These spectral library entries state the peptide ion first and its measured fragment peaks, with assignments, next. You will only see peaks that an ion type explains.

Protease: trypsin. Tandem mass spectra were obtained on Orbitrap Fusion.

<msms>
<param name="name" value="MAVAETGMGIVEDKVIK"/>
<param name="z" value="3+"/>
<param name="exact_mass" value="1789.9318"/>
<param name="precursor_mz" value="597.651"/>
<productMz>147.112 171.112 173.092 175.090 185.165 201.087 203.085 213.086 213.159 231.096 242.150 260.197 288.118 302.153 359.264 401.205 415.754 472.241 487.362 500.807 566.326 594.837 602.388 642.293 645.361 660.302 700.878 709.883 713.419 731.430 736.394 745.402 785.925 786.429 794.936 848.365 943.584 1000.603 1131.645 1188.668 1289.715</productMz>
<int>25 26 6 82 10 14 90 7 5 8 9 16 5 32 6 4 9 10 18 10 10 17 13 8 46 8 18 45 4 35 19 100 8 8 73 5 14 68 13 24 20</int>
<ion>"y1" "internal AV" "internal AE-28" "a2" "internal IV-28" "internal AE" "b2" "internal ET-18" "internal IV" "internal ET" "internal AVA" "y2" "internal ETG" "b3" "y3" "internal VAET" "y7^2" "internal VEDK" "y4" "y9^2" "y10^2" "y11^2" "y5" "b7-18" "y12^2" "b7" "y13-18^2" "y13^2" "y6-18" "y6" "y14-18^2" "y14^2" "y15-18^2" "y15-17^2" "y15^2" "b9" "y8" "y9" "y10" "y11" "y12"</ion>
</msms>
Confidence: firm, 99%

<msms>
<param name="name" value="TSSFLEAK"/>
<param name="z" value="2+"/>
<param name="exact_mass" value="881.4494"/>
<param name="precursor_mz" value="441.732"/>
<productMz>102.055 120.081 129.102 130.086 147.113 161.092 171.076 173.092 189.087 200.139 201.086 207.113 215.139 217.098 218.150 233.164 235.108 243.134 258.109 261.159 304.129 314.171 322.141 329.182 338.687 347.193 390.203 433.220 435.226 460.277 477.233 607.346 676.364 694.377 763.391 781.409</productMz>
<int>16 23 35 9 20 87 17 4 46 18 3 13 4 4 55 3 15 9 8 5 6 8 3 24 9 22 7 3 4 43 10 34 4 100 6 34</int>
<ion>"E immonium" "F immonium" "y1-18" "y1-17" "y1" "a2" "b2-18" "internal EA-28" "b2" "y2-18" "internal EA" "internal SF-28" "internal LE-28" "internal SF-18" "y2" "internal FL-28" "internal SF" "internal LE" "b3-18" "internal FL" "internal SSF-18" "internal LEA" "internal SSF" "y3-18" "y6-18^2" "y3" "internal FLE" "precursor-17^2" "internal SSFL" "y4" "internal SFLE" "y5" "y6-18" "y6" "y7-18" "y7"</ion>
</msms>
Confidence: firm, 99%

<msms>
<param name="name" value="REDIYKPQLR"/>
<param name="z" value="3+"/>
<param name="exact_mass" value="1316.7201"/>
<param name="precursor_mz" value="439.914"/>
<productMz>136.075 158.092 175.118 201.123 226.119 229.117 248.647 257.160 288.204 292.165 321.205 339.203 401.177 403.220 416.262 434.239 496.289 513.314 514.261 641.406 649.332 677.324 788.396 805.415</productMz>
<int>36 3 14 11 5 5 3 32 5 5 3 3 37 5 9 4 3 100 24 9 27 43 3 17</int>
<ion>"Y immonium" "y1-17" "y1" "internal DI-28" "internal PQ" "internal DI" "y4-17^2" "y4^2" "y2" "internal YK" "y5^2" "internal PQL" "b3" "b6^2" "y3" "precursor-17^3" "y4-17" "y4" "b4" "y5" "a5" "b5" "b6-17" "b6"</ion>
</msms>
Confidence: firm, 99%